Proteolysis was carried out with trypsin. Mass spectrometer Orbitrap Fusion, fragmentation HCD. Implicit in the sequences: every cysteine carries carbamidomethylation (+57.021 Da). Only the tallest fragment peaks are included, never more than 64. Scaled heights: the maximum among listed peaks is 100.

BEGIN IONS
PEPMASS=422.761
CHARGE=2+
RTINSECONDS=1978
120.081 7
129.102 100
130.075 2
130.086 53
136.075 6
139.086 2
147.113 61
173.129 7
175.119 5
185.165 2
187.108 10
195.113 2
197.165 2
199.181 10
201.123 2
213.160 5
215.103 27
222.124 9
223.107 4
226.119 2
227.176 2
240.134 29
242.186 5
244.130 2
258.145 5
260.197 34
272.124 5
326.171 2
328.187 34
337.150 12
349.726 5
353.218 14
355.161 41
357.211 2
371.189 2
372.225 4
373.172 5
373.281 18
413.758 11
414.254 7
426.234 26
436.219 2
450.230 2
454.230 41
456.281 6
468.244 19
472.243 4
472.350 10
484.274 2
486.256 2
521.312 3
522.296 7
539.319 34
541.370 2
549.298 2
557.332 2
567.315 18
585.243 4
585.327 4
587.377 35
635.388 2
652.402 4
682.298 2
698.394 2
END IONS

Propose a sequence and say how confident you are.
EKDVLIK
Match probability: 99%
Alternative assignments: none

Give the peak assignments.
129.102: y1-H2O; 130.086: y1-NH3; 147.113: y1; 185.165: internal-VL-CO; 187.108: internal-DV-CO; 199.181: internal-LI-CO; 213.160: internal-VL; 215.103: internal-DV; 227.176: internal-LI; 240.134: b2-H2O; 242.186: y2-H2O; 244.130: internal-KD; 258.145: b2; 260.197: y2; 328.187: internal-DVL; 349.726: y6-NH3(2+); 355.161: b3-H2O; 373.172: b3; 373.281: y3; 413.758: p-H2O(2+); 454.230: b4-H2O; 456.281: internal-KDVL; 472.243: b4; 472.350: y4; 557.332: a5; 567.315: b5-H2O; 585.327: b5; 587.377: y5

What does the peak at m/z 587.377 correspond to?
It is y5 at m/z 587.377: the last 5 residues (DVLIK), charge 1+.

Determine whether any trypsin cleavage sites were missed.
1 found, after K2.